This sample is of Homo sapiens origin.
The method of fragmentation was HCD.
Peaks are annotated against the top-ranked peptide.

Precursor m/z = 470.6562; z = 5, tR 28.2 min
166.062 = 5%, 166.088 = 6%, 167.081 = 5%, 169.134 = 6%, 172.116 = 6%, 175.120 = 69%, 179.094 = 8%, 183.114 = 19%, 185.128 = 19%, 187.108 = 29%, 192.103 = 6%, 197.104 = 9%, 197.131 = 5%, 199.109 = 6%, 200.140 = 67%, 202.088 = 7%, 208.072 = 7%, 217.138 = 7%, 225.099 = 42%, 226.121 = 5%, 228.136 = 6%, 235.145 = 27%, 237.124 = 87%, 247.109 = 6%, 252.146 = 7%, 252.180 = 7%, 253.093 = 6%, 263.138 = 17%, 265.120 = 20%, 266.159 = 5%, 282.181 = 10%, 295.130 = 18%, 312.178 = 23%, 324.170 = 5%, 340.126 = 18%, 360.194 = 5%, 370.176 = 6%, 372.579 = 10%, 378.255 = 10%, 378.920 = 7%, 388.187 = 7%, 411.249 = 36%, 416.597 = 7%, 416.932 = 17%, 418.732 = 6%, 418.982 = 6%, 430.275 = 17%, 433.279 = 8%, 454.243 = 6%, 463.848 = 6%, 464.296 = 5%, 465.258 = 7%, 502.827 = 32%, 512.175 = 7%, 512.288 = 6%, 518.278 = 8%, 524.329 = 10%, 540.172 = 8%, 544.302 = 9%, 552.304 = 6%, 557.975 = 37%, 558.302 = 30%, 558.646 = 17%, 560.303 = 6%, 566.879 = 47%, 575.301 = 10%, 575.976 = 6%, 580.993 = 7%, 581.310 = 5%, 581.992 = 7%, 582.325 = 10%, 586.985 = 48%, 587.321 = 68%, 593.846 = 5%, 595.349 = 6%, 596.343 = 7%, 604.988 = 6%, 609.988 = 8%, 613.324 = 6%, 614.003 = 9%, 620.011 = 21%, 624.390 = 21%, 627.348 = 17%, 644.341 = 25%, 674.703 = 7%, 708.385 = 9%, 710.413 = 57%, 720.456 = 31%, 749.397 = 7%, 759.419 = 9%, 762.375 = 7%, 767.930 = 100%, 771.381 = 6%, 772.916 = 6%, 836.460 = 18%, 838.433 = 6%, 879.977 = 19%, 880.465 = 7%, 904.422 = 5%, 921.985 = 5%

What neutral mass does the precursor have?
Taking the proton mass 1.00728 off the m/z and then multiplying by 5 gives 2348.245 Da.

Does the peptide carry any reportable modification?
None.

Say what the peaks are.
175.120 y1+ +R
312.178 y2+ +H
411.249 y3+ +V
524.329 y4+ +I
720.456 y6+ +PV
502.827 y8++ +KR
566.879 y9++ +K
378.255 y9+++
624.390 y10++ +D
416.597 y10+++
710.413 y12++ +GD
767.930 y13++ +D
512.288 y13+++
836.460 y14++ +H
557.975 y14+++
879.977 y15++ +S
586.985 y15+++
620.011 y16+++ +V
228.136 b2+ +NL
759.419 y13-NH3++
200.140 a2+
169.134 internal PV-CO
187.108 internal VS
197.104 internal SH-CO
197.131 internal PV
225.099 internal SH
235.145 internal YV-CO
237.124 internal TY-CO
247.109 internal TY-H2O
253.093 internal HD
263.138 internal YV
265.120 internal TY
324.170 internal VSH
340.126 internal SHD
587.321 y15+++ M+1

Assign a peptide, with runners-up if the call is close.
NLTYVSHDGDDKKRPVIVHR
Match confidence: very high

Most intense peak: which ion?
The ion y13++ accounts for m/z 767.930: the last 13 residues (DGDDKKRPVIVHR), charge 2+.

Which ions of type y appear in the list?
y1, y2, y3, y4, y6, y8, y9, y10, y12, y13, y14, y15 and y16.

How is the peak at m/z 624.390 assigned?
The ion y10++ gives the peak at m/z 624.390; it corresponds to the last 10 residues (DKKRPVIVHR), charge 2+.

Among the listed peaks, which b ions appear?
b2.